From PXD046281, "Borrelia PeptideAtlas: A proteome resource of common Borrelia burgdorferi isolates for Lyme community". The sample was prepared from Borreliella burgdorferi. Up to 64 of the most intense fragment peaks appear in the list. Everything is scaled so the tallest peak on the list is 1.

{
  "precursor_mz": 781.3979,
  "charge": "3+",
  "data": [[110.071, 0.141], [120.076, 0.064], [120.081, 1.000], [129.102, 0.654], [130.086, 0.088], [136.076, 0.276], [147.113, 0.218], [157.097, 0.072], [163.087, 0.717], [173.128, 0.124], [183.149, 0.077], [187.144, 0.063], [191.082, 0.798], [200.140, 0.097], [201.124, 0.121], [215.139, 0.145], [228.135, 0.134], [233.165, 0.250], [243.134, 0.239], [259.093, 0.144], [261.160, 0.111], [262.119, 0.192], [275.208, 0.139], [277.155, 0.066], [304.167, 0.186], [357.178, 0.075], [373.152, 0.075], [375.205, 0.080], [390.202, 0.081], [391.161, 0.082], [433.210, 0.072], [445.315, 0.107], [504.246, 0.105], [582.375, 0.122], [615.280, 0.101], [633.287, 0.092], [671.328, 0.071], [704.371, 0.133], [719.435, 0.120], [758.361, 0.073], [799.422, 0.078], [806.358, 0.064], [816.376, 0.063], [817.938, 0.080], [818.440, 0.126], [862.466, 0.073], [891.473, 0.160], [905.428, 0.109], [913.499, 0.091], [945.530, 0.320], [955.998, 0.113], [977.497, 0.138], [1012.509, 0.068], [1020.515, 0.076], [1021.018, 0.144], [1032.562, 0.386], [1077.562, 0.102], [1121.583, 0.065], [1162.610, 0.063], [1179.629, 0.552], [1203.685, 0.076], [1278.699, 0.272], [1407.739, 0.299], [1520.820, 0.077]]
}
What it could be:
1. [Acetyl]-FLEEFNLEVFSPEHHAVKK, almost certain
Modified residues: acetylation on the N-terminus
Explained intensity: 62%
Order not fixed by the main ion series: F1-L2, P12-E13, A16-V17
Fragment matches:
m/z 110.07: immonium H
m/z 120.08: immonium F
m/z 129.10: y1-H2O
m/z 130.09: y1-NH3
m/z 147.11: y1
m/z 200.14: int NL-CO
m/z 215.14: int LE-CO
m/z 228.14: int NL
m/z 243.13: int LE
m/z 259.09: int EE
m/z 262.12: int FN
m/z 275.21: y2
m/z 357.18: int NLE
m/z 373.15: int EFN-H2O
m/z 375.21: int FNL
m/z 391.16: int EFN
m/z 445.32: y4
m/z 504.25: int EFNL
m/z 582.38: y5
m/z 671.33: int PEHHAV
m/z 704.37: y12^2+
m/z 719.44: y6
m/z 817.94: y14^2+
m/z 818.44: y14^2+ 13C
m/z 891.47: y15^2+
m/z 945.53: y8
m/z 956.00: y16^2+
m/z 1020.52: y17^2+
m/z 1021.02: y17^2+ 13C
m/z 1032.56: y9
m/z 1162.61: y10-NH3
m/z 1179.63: y10
m/z 1278.70: y11
m/z 1407.74: y12
m/z 1520.82: y13